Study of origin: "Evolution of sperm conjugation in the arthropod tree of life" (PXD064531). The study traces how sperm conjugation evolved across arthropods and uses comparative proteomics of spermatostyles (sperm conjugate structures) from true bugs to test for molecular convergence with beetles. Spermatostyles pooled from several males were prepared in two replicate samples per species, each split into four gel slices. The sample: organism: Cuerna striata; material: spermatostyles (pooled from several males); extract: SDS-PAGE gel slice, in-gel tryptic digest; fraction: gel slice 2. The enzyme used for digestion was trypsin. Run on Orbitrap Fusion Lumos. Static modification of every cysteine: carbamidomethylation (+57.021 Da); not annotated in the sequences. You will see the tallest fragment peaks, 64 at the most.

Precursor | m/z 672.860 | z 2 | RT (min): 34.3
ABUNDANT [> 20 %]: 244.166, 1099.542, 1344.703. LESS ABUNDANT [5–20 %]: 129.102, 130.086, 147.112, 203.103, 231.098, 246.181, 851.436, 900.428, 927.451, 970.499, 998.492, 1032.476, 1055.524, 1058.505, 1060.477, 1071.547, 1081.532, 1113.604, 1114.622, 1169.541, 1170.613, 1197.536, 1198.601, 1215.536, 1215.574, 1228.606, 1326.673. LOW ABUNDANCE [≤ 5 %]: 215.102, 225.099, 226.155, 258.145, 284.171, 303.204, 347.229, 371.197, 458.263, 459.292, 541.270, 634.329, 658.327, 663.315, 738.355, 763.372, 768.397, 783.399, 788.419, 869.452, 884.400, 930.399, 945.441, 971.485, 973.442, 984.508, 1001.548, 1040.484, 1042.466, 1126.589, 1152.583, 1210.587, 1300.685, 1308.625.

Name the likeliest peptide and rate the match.
TEIGRPESGATVK (0.99)

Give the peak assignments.
1344.703	parent
1099.542	b11
1170.613	a12
998.492	b10
1081.532	b11-H2O
147.112	y1
1071.547	a11
1198.601	b12
129.102	y1-H2O
231.098	b2
130.086	y1-NH3
970.499	a10
246.181	y2
1114.622	y11
927.451	b9
203.103	a2
458.263	y5-NH3
788.419	y8
1001.548	y10
541.270	b11-H2O++
783.399	b7
347.229	y3
984.508	y10-NH3

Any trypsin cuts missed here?
None.

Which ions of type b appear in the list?
b2, b7, b9, b10, b11 and b12.